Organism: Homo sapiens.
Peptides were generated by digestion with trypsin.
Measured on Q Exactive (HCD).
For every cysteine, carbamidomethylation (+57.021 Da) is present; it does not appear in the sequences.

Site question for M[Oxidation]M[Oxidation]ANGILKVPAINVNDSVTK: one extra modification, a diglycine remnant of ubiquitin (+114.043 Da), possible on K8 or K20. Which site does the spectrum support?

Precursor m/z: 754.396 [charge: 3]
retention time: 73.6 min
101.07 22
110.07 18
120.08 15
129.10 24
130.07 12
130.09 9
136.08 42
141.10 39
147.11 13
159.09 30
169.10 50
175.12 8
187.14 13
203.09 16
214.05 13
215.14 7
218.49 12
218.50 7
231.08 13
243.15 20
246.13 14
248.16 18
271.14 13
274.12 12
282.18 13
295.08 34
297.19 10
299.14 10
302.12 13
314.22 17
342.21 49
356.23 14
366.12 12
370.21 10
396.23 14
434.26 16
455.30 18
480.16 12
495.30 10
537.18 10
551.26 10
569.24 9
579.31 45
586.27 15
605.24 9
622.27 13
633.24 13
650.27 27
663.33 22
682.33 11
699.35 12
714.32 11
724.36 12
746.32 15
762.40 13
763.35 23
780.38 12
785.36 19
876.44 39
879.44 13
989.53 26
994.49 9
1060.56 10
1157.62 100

The fragment evidence, y11++ at 579.31, y9+ at 989.53 and y11+ at 1157.62, agrees with K8 but not with K20. The modification is located at K8, i.e. M[Oxidation]M[Oxidation]ANGILK[GG]VPAINVNDSVTK.

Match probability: 99%
Fragment ions: y1-H2O+ (129.10) | y1-NH3+ (130.09) | y1+ (147.11) | b2-CH4SO+ (231.08) | y2+ (248.16) | internal PAI (282.18) | b2+ (295.08) | b3-CH4SO+ (302.12) | b3+ (366.12) | internal PAIN (396.23) | y4+ (434.26) | internal LK[GG]V (455.30) | b4+ (480.16) | internal PAINV (495.30) | b5+ (537.18) | y11++ (579.31) | b6-CH4SO+ (586.27) | a6+ (622.27) | b6-NH3+ (633.24) | b6+ (650.27) | y6+ (663.33) | b7-CH4SO+ (699.35) | b7-NH3+ (746.32) | y7+ (762.40) | b7+ (763.35) | y8+ (876.44) | y9+ (989.53) | y10+ (1060.56) | y11+ (1157.62)